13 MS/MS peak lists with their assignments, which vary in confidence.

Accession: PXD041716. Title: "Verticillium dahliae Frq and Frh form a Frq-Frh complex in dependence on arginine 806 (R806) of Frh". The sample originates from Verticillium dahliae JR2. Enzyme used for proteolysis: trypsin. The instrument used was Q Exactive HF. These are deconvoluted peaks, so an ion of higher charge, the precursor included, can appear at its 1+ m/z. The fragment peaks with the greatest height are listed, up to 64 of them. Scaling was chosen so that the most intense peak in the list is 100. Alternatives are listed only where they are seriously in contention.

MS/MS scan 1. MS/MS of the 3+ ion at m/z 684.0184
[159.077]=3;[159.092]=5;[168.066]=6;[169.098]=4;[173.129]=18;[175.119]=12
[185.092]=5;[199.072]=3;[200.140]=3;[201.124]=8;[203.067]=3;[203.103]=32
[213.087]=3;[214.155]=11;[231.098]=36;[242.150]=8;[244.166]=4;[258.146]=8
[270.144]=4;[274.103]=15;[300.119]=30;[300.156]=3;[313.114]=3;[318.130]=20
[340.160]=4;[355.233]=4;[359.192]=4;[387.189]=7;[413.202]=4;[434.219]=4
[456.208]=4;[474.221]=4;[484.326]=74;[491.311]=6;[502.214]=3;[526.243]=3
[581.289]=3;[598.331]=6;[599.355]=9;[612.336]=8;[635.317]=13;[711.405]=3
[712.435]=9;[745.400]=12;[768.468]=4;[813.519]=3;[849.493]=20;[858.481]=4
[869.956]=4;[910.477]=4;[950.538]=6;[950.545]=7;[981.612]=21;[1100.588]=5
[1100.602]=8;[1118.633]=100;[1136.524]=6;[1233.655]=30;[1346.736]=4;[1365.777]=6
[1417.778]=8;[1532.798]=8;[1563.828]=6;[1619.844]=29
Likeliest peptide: TESISDAIDPATHLDPLVR, probability 99%
Fragment matches: {"169.098": "internal PA", "173.129": "internal SI-CO", "175.119": "y1", "201.124": "internal SI", "203.067": "internal SD", "203.103": "a2", "213.087": "b2-H2O", "231.098": "b2", "270.144": "internal PAT", "274.103": "internal SDA", "300.119": "b3-H2O", "300.156": "internal DAI", "318.130": "b3", "387.189": "internal ISDA", "413.202": "b4-H2O", "484.326": "y4", "599.355": "y5", "635.317": "internal PATHLD", "712.435": "y6", "849.493": "y7", "910.477": "y17^2", "950.545": "y8", "1118.633": "y10", "1233.655": "y11", "1346.736": "y12", "1417.778": "y13", "1532.798": "y14", "1619.844": "y15"}

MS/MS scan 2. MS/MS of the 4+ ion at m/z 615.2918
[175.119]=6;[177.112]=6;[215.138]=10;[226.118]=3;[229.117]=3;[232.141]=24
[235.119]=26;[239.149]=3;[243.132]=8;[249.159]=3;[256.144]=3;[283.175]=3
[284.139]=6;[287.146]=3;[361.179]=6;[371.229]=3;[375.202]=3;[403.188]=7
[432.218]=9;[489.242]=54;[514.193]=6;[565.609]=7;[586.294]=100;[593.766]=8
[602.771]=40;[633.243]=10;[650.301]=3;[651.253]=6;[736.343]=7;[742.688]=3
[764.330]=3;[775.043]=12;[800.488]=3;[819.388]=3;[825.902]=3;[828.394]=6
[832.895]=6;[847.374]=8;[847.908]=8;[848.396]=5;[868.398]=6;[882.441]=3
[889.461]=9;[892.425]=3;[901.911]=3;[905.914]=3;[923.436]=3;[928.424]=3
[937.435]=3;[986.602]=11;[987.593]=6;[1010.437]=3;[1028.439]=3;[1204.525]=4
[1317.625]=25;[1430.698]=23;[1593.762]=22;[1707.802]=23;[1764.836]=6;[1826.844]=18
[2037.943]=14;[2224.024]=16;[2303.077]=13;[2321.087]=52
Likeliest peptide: unknown

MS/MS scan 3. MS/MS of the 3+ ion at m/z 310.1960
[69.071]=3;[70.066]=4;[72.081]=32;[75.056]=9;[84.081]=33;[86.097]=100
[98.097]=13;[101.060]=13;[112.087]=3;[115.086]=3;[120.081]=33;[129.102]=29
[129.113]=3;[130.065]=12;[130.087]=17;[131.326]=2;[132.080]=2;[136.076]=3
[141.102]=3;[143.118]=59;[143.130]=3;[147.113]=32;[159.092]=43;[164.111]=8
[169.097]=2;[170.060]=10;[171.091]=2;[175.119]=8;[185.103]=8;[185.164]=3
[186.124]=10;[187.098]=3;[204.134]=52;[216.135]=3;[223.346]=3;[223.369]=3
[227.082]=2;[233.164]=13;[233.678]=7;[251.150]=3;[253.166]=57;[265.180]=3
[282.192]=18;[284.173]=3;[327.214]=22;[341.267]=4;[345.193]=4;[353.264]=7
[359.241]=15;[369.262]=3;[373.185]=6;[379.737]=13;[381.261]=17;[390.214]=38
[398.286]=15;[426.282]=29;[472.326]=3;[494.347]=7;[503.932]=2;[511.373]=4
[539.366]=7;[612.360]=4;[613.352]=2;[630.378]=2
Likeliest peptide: [Carbamidomethyl]-IRVIWGK, probability 85%
Fragment matches: {"72.081": "imm. V", "84.081": "imm. K-NH3", "86.097": "imm. L/I", "112.087": "imm. R-NH3", "129.102": "y1-H2O", "129.113": "imm. R", "130.087": "y1-NH3", "143.118": "a1", "147.113": "y1", "159.092": "imm. W", "164.111": "b2^2", "186.124": "y2-H2O", "187.098": "y3-NH3^2", "204.134": "y2", "327.214": "b2", "369.262": "internal RVI", "373.185": "y3-NH3", "379.737": "y6^2", "390.214": "y3", "398.286": "a3", "426.282": "b3", "511.373": "a4", "539.366": "b4"}

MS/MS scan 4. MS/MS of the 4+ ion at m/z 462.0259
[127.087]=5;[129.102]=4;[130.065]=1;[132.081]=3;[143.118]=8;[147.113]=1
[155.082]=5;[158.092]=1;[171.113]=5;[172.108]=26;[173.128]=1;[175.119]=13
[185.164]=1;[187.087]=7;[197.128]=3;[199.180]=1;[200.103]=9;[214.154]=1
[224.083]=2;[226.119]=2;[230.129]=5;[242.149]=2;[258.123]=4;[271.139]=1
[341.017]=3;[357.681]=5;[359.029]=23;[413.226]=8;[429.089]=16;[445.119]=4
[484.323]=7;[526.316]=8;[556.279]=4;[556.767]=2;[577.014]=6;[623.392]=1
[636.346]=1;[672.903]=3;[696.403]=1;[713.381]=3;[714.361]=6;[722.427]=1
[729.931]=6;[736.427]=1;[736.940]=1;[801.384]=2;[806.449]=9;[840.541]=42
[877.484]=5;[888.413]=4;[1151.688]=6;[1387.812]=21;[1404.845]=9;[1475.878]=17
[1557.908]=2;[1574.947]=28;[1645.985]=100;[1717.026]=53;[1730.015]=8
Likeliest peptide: [Carbamidomethyl]-AAAVAPRPVDSLRPIVR, probability 85%
Fragment matches: {"143.118": "internal AV-CO", "158.092": "y1-NH3", "171.113": "internal AV", "172.108": "a2", "175.119": "y1", "197.128": "internal PV", "200.103": "b2", "242.149": "internal AAV", "271.139": "b3", "484.323": "y4", "623.392": "y5-NH3", "729.931": "y13-NH3^2", "840.541": "y7", "1151.688": "y10", "1387.812": "y12-NH3", "1404.845": "y12", "1475.878": "y13", "1557.908": "y14-NH3", "1574.947": "y14", "1645.985": "y15", "1717.026": "y16"}

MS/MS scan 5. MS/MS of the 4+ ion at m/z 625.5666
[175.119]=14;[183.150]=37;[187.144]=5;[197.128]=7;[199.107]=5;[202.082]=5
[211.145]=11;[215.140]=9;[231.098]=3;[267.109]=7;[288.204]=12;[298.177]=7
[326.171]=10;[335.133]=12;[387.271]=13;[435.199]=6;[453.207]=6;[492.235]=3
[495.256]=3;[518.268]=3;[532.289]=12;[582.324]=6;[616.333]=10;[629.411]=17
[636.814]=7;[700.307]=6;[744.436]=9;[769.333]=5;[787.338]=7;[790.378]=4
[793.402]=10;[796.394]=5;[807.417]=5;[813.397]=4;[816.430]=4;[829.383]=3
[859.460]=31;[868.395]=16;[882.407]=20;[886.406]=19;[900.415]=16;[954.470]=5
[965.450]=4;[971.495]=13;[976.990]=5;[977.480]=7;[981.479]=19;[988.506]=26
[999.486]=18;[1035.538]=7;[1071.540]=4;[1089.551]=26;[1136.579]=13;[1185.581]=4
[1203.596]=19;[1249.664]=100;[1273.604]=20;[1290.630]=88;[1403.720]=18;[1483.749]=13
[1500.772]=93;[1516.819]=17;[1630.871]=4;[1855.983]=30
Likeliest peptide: IGNYVHESVPISNTEDDNKVIR, probability 99%
Fragment matches: {"175.119": "y1", "183.150": "internal PI-CO", "197.128": "internal VP", "202.082": "internal SN", "211.145": "internal PI", "231.098": "internal TE", "267.109": "internal HE", "288.204": "y2", "298.177": "internal PIS", "335.133": "internal GNY", "387.271": "y3", "453.207": "internal VHES", "629.411": "y5", "636.814": "y11-H2O^2", "744.436": "y6", "813.397": "b7", "859.460": "y7", "882.407": "b8-H2O", "900.415": "b8", "971.495": "a9", "976.990": "y17^2", "981.479": "b9-H2O", "988.506": "y8", "999.486": "b9", "1071.540": "y9-H2O", "1089.551": "y9", "1185.581": "y10-H2O", "1203.596": "y10", "1273.604": "y11-NH3", "1290.630": "y11", "1403.720": "y12", "1483.749": "y13-NH3", "1500.772": "y13"}

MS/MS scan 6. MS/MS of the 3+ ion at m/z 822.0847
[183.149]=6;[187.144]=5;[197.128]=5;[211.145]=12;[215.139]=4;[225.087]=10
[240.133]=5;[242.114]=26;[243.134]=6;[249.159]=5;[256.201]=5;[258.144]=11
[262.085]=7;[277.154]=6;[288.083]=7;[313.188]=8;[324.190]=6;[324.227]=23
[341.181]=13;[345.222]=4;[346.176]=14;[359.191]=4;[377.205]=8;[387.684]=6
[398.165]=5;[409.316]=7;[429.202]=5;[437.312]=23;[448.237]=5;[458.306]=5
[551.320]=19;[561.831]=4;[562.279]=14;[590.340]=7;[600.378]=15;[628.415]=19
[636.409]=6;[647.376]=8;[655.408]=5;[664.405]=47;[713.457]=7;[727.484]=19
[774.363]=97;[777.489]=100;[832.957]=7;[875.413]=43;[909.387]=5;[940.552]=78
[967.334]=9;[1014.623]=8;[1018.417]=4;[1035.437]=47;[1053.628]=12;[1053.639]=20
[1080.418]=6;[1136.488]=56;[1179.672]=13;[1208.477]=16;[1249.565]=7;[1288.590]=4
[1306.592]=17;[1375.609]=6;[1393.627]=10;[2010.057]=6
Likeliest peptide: SN[Ammonia-loss]GGDDHAETIQIESSLVGLIIGR, probability 35%
Fragment matches: {"345.222": "y3", "458.306": "y4", "628.415": "y6", "727.484": "y7", "967.334": "b10", "1014.623": "y10", "1080.418": "b11", "1208.477": "b12"}

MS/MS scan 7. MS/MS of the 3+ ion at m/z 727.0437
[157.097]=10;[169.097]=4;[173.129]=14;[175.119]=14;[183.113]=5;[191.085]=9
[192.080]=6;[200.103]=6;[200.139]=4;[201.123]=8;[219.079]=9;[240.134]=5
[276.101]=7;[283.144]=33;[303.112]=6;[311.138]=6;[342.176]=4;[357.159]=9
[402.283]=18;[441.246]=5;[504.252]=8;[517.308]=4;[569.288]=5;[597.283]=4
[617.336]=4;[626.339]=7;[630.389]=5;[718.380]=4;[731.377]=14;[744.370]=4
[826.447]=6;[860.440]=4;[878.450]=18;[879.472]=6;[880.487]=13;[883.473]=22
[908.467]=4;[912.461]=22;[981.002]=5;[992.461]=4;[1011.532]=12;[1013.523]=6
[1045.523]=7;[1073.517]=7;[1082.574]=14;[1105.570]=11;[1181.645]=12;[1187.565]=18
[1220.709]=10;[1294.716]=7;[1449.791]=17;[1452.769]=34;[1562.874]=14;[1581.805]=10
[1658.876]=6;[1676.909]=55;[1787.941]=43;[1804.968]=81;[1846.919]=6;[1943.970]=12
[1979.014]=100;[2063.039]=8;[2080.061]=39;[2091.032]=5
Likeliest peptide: SMLGAHPELHNIFNISNQR at M+1, probability 90%
Fragment matches: {"175.119": "y1", "191.085": "a2", "219.079": "b2", "504.252": "y4", "569.288": "a6", "597.283": "b6", "617.336": "y5", "731.377": "y6", "860.440": "y7-H2O", "878.450": "y7", "1045.523": "a10", "1073.517": "b10", "1105.570": "y9", "1187.565": "b11", "1581.805": "y13", "1846.919": "y16", "2091.032": "y18"}

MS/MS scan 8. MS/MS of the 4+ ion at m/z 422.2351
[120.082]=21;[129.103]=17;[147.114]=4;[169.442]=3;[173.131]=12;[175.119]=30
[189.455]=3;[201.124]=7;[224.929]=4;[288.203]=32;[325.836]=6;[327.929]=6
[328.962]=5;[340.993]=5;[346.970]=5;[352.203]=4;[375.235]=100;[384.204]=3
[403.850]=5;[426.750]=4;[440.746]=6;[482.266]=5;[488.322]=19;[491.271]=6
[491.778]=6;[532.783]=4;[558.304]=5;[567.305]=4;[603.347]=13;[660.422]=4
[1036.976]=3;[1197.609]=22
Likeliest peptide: KHRPTM[Oxidation]LTTDLSLR at M+1, probability 98%
Fragment matches: {"173.131": "internal LS-CO", "175.119": "y1", "201.124": "internal LS", "288.203": "y2", "375.235": "y3", "384.204": "b6^2", "440.746": "b7^2", "482.266": "b8-H2O^2", "488.322": "y4", "491.271": "b8^2", "532.783": "b9-H2O^2", "603.347": "y5", "1197.609": "b10"}

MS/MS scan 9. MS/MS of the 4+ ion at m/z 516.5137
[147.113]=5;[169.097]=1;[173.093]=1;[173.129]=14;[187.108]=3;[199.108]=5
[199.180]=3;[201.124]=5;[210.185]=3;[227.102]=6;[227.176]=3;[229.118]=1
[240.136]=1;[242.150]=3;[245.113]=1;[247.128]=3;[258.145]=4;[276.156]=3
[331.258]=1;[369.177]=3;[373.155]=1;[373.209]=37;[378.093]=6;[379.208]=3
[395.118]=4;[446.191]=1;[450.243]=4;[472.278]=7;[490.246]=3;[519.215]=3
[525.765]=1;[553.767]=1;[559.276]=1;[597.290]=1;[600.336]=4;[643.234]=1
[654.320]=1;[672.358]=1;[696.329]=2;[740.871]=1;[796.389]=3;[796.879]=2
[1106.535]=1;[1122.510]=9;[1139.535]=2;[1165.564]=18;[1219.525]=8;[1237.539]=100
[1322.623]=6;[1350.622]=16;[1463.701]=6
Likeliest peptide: SIATGQVVNVDDILQVPEK with a calcium ion in place of two protons (+37.947 Da) (unlocalised), probability 90%
Fragment matches: {"147.113": "y1", "173.093": "internal AT", "173.129": "a2", "187.108": "y3^2", "199.108": "internal PE-CO", "199.180": "internal IL-CO", "201.124": "b2", "227.102": "internal PE", "227.176": "internal IL", "242.150": "internal LQ", "258.145": "y2-H2O", "276.156": "y2", "373.209": "b4", "472.278": "y4", "490.246": "y8^2", "597.290": "y10^2", "600.336": "y5", "1219.525": "b12-H2O", "1237.539": "b12", "1322.623": "a13", "1350.622": "b13", "1463.701": "b14"}

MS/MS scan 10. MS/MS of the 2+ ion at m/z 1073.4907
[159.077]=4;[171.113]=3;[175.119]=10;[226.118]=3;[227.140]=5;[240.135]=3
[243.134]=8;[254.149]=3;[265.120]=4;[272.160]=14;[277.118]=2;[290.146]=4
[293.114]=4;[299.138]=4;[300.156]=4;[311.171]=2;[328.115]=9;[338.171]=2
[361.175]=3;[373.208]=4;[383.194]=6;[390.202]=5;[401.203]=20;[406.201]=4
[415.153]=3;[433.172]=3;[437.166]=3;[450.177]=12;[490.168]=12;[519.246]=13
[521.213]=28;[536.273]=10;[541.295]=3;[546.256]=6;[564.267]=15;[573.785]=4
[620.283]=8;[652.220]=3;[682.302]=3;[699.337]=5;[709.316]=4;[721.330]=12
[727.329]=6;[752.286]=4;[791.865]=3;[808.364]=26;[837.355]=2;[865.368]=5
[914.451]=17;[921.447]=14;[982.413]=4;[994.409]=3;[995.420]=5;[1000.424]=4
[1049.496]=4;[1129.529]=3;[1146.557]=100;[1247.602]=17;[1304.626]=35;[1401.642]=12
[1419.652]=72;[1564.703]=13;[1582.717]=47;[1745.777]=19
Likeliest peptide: TGLEYYN[Deamidated]GTPQLSTVAC[Carbamidomethyl]DR, probability 99%
Fragment matches: {"159.077": "b2", "171.113": "internal GL", "175.119": "y1", "226.118": "internal PQ", "243.134": "internal LE", "254.149": "b3-H2O", "265.120": "internal EY-CO", "272.160": "b3", "290.146": "y2", "293.114": "internal EY", "300.156": "internal GLE", "373.208": "a4", "383.194": "b4-H2O", "401.203": "b4", "406.201": "internal LEY", "437.166": "internal YN[Deamidated]GT", "450.177": "y3", "521.213": "y4", "536.273": "a5", "546.256": "b5-H2O", "564.267": "b5", "573.785": "y10^2", "620.283": "y5", "699.337": "a6", "709.316": "b6-H2O", "721.330": "y6", "727.329": "b6", "791.865": "y14^2", "808.364": "y7", "921.447": "y8", "982.413": "b9-H2O", "1000.424": "b9", "1049.496": "y9", "1129.529": "y10-NH3", "1146.557": "y10", "1247.602": "y11", "1304.626": "y12", "1401.642": "y13-H2O", "1419.652": "y13", "1564.703": "y14-H2O", "1582.717": "y14", "1745.777": "y15"}

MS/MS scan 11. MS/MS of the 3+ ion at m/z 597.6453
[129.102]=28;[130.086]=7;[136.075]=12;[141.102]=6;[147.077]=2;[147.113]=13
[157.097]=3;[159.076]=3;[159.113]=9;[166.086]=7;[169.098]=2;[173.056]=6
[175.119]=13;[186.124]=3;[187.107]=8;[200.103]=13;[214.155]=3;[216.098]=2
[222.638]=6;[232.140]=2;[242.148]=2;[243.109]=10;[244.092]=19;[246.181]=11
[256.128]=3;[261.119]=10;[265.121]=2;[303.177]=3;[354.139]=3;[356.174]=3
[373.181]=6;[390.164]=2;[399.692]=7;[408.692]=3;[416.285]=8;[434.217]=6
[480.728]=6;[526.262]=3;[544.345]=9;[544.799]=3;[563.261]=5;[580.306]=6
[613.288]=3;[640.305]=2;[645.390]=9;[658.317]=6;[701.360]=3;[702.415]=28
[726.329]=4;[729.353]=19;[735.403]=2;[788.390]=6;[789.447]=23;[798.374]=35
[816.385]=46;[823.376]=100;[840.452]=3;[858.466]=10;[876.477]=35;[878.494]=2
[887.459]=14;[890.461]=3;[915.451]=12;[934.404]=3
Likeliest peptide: TDRPSTASVSSGTGAGIVK, probability 99%
Fragment matches: {"129.102": "y1-H2O", "130.086": "y1-NH3", "147.113": "y1", "159.076": "internal AS", "159.113": "internal SV-CO", "169.098": "internal SV-H2O", "187.107": "internal SV", "216.098": "internal GTG", "242.148": "internal AGI", "246.181": "y2", "356.174": "b7-H2O^2", "373.181": "b3", "399.692": "b8-H2O^2", "408.692": "b8^2", "416.285": "y4", "544.345": "y6", "640.305": "b6-H2O", "645.390": "y7", "658.317": "b6", "701.360": "y16-NH3^2", "702.415": "y8", "729.353": "b7", "788.390": "a8", "789.447": "y9", "798.374": "b8-H2O", "816.385": "b8", "858.466": "y10-H2O", "876.477": "y10", "887.459": "a9", "915.451": "b9"}

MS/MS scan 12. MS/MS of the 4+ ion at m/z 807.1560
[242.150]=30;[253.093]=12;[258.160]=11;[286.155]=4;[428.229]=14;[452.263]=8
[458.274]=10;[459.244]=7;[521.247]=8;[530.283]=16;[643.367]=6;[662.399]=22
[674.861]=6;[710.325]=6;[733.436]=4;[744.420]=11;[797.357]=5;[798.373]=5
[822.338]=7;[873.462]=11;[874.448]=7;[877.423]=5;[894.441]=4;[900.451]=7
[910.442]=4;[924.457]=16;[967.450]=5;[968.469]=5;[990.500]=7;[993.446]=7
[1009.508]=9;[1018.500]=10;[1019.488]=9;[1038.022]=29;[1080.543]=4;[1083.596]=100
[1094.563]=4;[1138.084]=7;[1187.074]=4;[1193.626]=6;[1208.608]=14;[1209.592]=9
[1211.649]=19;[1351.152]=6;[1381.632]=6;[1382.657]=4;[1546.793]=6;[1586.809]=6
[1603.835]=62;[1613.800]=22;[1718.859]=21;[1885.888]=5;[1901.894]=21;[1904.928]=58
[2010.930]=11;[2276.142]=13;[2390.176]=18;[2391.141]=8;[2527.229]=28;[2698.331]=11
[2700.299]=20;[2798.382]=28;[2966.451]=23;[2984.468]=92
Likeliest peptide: [Carbamidomethyl]-AIWVATHDSIGLGEDGPTHQPIETLAHFR, probability 65%
Fragment matches: {"242.150": "b2", "253.093": "internal HD", "258.160": "internal WV-CO", "286.155": "internal WV", "428.229": "b3", "459.244": "y3", "530.283": "y4", "643.367": "y5", "674.861": "y11^2", "744.420": "y6", "873.462": "y7", "900.451": "y25^3", "924.457": "y16^2", "1009.508": "y18^2", "1038.022": "y19^2", "1083.596": "y9", "1094.563": "y20^2", "1138.084": "y21^2", "1187.074": "y22-NH3^2", "1208.608": "b11", "1211.649": "y10", "1586.809": "y14-NH3", "1603.835": "y14", "1718.859": "y15", "1904.928": "y17", "2390.176": "y22", "2527.229": "y23", "2798.382": "y26", "2966.451": "y27-H2O", "2984.468": "y27"}

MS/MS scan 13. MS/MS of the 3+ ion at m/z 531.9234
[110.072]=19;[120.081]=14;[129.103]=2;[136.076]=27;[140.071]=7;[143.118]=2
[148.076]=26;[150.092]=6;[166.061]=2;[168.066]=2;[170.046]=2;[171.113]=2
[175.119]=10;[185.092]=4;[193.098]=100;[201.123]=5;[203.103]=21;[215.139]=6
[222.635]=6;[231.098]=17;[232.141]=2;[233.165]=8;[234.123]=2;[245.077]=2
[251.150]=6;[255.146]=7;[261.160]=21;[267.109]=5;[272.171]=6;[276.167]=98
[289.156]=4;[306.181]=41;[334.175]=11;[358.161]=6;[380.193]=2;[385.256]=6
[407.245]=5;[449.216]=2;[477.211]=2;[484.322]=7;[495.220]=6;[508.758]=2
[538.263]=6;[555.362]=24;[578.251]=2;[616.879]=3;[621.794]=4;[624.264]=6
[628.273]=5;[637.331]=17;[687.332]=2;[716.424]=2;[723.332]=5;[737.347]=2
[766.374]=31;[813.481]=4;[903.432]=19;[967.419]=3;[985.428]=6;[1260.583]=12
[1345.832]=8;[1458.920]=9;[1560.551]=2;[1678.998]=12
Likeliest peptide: [Carbamidomethyl]-YIEDLHEVFDTR, probability 85%
Fragment matches: {"110.072": "imm. H", "120.081": "imm. F", "136.076": "imm. Y", "175.119": "y1", "193.098": "a1", "245.077": "internal ED", "251.150": "internal LH", "267.109": "internal HE", "276.167": "y2", "306.181": "a2", "334.175": "b2", "358.161": "internal IED", "380.193": "internal LHE", "495.220": "internal EDLH", "508.758": "y8^2", "538.263": "y4", "578.251": "b4", "621.794": "y10-H2O^2", "637.331": "y5", "687.332": "y11^2", "766.374": "y6", "903.432": "y7", "1260.583": "y10"}